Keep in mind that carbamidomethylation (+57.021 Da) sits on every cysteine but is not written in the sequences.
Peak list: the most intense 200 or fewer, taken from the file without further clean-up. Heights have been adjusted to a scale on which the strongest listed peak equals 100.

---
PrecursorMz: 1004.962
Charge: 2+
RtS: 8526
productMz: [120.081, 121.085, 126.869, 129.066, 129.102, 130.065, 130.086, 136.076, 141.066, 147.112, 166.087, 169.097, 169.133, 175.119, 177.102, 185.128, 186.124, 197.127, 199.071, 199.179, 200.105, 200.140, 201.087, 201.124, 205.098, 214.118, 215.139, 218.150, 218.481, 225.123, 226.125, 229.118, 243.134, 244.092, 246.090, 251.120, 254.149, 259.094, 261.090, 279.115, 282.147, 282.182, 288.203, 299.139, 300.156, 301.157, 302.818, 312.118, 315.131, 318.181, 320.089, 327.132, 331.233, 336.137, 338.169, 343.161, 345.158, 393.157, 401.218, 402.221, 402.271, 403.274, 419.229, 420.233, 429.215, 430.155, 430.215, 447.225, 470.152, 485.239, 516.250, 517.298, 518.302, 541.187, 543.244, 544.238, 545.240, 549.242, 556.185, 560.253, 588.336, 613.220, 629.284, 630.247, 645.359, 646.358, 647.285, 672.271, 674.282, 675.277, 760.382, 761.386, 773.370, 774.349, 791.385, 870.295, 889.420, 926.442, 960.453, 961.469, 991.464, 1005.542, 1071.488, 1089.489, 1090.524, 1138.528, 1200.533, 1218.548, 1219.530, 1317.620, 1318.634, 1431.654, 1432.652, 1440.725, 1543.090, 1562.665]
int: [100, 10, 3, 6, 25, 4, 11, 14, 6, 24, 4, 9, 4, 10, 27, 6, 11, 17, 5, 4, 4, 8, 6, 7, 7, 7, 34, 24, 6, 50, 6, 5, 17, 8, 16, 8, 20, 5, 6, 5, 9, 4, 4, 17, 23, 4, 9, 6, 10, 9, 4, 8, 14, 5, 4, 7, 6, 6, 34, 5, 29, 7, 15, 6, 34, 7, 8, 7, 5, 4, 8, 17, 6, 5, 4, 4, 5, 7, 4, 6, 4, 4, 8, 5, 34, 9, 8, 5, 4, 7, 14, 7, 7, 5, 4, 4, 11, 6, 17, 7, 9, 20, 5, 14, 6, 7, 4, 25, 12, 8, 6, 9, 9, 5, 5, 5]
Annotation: 147.112 is y1 +K; 218.150 is y2 +A; 331.233 is y3 +L; 402.271 is y4 +A; 517.298 is y5 +D; 588.336 is y6 +A; 645.359 is y7 +G; 760.382 is y8 +D; 889.420 is y9 +E; 960.453 is y10 +A; 1089.489 is y11 +E; 1218.548 is y12 +E; 1317.620 is y13 +V; 1431.654 is y14 +N; 243.134 is b2 +EL; 300.156 is b3 +G; 447.225 is b4 +F; 791.385 is b7 +MNV; 129.102 is y1-H2O; 130.086 is y1-NH3; 200.140 is y2-H2O; 201.124 is y2-NH3; 1071.488 is y11-H2O; 1200.533 is y12-H2O; 225.123 is b2-H2O; 282.147 is b3-H2O; 429.215 is b4-H2O; 560.253 is b5-H2O; 675.277 is b6-NH3; 773.370 is b7-H2O; 774.349 is b7-NH3; 215.139 is a2; 419.229 is a4; 129.066 is int. GA; 177.102 is int. GF-CO; 185.128 is int. AL; 186.124 is int. NV-CO; 201.087 is int. EA; 205.098 is int. GF; 214.118 is int. NV; 229.118 is int. VE; 244.092 is int. DGA; 246.090 is int. MN; 251.120 is int. FM-CO; 259.094 is int. EE; 279.115 is int. FM; 315.131 is int. GADA; 318.181 is int. LGF; 336.137 is int. GFM; 343.161 is int. NVE; 345.158 is int. MNV; 393.157 is int. FMN; 120.081 is F immonium; 121.085 is F immonium isotope; 226.125 is b2-H2O isotope; 301.157 is b3 isotope; 403.274 is y4 isotope; 420.233 is a4 isotope; 430.215 is b4-H2O isotope; 518.302 is y5 isotope; 646.358 is y7 isotope; 761.386 is y8 isotope; 1318.634 is y13 isotope; 1432.652 is y14 isotope
Shortlist:
1. ELGFMNVEEAEDGADALAK, 0.99
Chemical formula: C85H133N21O33S; Calculated mass: 2007.9095 Da; Intensity explained: 69%; Backbone bonds with an ion: 17 of 18; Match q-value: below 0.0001; Protein: Chemotaxis protein CheY (cheY, B4EYP7); Protein positions: 27-45; Organism: Proteus mirabilis; Order not fixed by the main ion series: E1-L2

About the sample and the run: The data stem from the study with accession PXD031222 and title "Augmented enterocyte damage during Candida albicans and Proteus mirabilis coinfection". Organisms in this study: Candida albicans and Proteus mirabilis HI4320. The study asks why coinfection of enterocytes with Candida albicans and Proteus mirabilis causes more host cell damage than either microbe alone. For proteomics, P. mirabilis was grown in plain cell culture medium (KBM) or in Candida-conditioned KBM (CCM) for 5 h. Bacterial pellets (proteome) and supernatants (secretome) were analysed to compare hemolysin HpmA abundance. Sample details: strain: HI4320; medium: KBM cell culture medium; treatment: none (unconditioned medium); time: 5 h. Digest: trypsin. The mass spectrometer used for acquisition was Q Exactive HF.